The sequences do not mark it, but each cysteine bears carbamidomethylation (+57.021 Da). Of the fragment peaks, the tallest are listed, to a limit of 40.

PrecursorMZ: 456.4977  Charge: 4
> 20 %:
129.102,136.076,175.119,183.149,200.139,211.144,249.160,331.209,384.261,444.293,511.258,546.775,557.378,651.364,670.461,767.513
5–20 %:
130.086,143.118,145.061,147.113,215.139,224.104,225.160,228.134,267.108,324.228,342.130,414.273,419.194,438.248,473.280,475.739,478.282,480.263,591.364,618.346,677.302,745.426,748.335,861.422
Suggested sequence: HEGLERDLAALEDKVK (0.90)
Calculated mass: 1821.9585 Da
Error: +1.8 ppm
Explained intensity: 17%
Backbone bonds with an ion: 7 of 15
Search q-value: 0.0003
Marked peaks: 129.102 y1-H2O, 546.775 b10++, 511.258 b9++, 147.113 y1, 618.346 y5, 419.194 b7++, 475.739 b8++, 267.108 b2, 130.086 y1-NH3

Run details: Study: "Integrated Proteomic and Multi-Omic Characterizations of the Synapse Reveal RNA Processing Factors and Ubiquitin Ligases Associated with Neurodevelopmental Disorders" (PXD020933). The study's record names Homo sapiens and Mus musculus. Sample conditions: strain: hiPSC-derived induced neurons; material: induced neurons; time: 3 weeks; extract: postsynaptic density fraction. enzyme=trypsin. Data were collected with HCD fragmentation on Q Exactive.